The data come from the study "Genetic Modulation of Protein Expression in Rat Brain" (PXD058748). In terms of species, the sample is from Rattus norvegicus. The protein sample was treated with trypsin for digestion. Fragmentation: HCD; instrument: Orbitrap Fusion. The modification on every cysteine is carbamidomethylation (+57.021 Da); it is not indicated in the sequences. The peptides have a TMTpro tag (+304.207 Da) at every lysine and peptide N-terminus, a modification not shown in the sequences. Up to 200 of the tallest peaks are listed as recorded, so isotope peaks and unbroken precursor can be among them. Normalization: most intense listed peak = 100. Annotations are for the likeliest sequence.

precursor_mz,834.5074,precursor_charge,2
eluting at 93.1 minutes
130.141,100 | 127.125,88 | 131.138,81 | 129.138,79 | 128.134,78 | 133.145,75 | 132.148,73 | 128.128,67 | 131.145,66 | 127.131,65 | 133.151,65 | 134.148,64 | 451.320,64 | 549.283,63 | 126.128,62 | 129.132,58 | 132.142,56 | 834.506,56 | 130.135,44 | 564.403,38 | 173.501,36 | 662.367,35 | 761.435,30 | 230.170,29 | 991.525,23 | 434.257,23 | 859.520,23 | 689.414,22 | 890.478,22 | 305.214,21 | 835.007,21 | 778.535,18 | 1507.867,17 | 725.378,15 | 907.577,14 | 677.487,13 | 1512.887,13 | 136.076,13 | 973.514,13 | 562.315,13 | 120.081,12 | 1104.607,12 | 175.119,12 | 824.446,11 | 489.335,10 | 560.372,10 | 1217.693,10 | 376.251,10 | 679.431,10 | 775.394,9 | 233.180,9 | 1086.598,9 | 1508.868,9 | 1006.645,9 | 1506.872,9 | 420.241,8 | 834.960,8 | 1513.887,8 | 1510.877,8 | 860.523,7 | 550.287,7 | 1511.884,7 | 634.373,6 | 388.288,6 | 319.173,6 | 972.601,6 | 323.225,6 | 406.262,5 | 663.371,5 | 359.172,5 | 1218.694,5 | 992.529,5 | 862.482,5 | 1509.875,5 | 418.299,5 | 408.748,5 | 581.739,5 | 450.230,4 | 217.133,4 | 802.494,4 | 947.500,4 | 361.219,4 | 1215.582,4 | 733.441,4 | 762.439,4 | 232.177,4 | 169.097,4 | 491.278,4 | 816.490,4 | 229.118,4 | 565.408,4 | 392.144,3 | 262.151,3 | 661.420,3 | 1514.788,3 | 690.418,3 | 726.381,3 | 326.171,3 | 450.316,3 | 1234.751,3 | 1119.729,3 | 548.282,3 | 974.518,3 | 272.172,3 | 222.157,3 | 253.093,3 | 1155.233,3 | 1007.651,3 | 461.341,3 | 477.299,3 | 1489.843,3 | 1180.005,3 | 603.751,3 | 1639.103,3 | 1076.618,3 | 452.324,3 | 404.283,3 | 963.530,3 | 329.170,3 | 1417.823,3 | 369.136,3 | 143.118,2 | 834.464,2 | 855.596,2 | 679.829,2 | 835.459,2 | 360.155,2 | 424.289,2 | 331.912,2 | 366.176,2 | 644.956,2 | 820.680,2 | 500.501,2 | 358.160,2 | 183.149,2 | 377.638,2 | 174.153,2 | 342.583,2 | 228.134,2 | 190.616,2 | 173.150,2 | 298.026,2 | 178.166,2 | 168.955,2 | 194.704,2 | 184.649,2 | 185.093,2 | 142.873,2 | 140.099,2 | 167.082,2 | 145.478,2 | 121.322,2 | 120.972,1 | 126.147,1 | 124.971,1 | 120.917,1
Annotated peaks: 451.320 is y1 +K, 564.403 is y2 +L, 677.487 is y3 +L, 778.535 is y4 +T, 907.577 is y5 +E, 1006.645 is y6 +V, 1119.729 is y7 +I, 560.372 is y7++, 1234.751 is y8 +D, 434.257 is b1 +E, 549.283 is b2 +D, 662.367 is b3 +I, 761.435 is b4 +V, 890.478 is b5 +E, 991.525 is b6 +T, 1104.607 is b7 +L, 1217.693 is b8 +L, 973.514 is b6-H2O, 1086.598 is b7-H2O, 406.262 is a1, 634.373 is a3, 733.441 is a4, 862.482 is a5, 963.530 is a6, 1076.618 is a7, 834.506 is parent++, 229.118 is int DI, 305.214 is cleaved tag, 126.128 is tag reporter, 127.125 is tag reporter, 127.131 is tag reporter, 128.128 is tag reporter, 128.134 is tag reporter, 129.132 is tag reporter, 129.138 is tag reporter, 130.135 is tag reporter, 130.141 is tag reporter, 131.138 is tag reporter, 131.145 is tag reporter, 132.142 is tag reporter, 132.148 is tag reporter, 133.145 is tag reporter, 133.151 is tag reporter, 134.148 is tag reporter, 452.324 is y1 isotope, 550.287 is b2 isotope, 565.408 is y2 isotope, 663.371 is b3 isotope, 762.439 is b4 isotope, 835.007 is parent++ isotope, 974.518 is b6-H2O isotope, 992.529 is b6 isotope, 1007.651 is y6 isotope, 1218.694 is b8 isotope
Interpretation: EDIVETLLK, probability 99%
Molecular formula: C63[13C]14H132N12[15N]4O23; Intensity explained: 75%; Cleavages seen: 8 of 8; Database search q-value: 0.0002; Source protein: Guanylate-binding protein 2 (Gbp2, Q63663); Protein positions: 467-475; Neutral mass: 1667.000 Da; Order not fixed by the main ion series: none